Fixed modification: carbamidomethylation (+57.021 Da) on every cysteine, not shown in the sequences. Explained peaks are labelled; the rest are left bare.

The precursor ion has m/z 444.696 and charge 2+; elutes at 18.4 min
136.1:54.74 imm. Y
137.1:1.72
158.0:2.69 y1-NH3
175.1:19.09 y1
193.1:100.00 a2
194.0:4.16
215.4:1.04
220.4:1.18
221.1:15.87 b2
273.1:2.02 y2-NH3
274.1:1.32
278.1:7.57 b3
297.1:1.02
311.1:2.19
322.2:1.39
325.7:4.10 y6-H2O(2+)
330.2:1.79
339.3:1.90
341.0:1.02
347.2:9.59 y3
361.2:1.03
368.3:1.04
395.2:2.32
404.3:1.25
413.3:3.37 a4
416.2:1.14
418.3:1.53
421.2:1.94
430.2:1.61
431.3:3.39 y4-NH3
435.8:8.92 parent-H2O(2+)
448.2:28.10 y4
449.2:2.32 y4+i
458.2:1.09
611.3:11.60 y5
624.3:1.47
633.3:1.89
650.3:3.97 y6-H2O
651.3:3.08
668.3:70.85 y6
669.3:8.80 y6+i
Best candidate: GYGYTGDR, probability 99%
PTMs: none; Elemental formula: C38H53N11O14; Share of listed intensity explained: 90%; Measured neutral mass: 887.377 Da

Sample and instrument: Species listed for the study: Rhizobium sp. Leaf68 and Sphingomonas sp. Leaf257. Two leaf commensal bacteria, Sphingomonas Leaf257 and Rhizobium Leaf68, were recovered from Arabidopsis phyllosphere after mono- or co-colonization and their proteomes compared. Growth on agar served as a reference to in planta conditions. The aim was to test whether co-occurrence shifts proteome allocation. The peptides result from digestion with trypsin. Fragmentation: HCD; instrument: Orbitrap Fusion. MS2 resolution: low (0.5 m/z tolerance).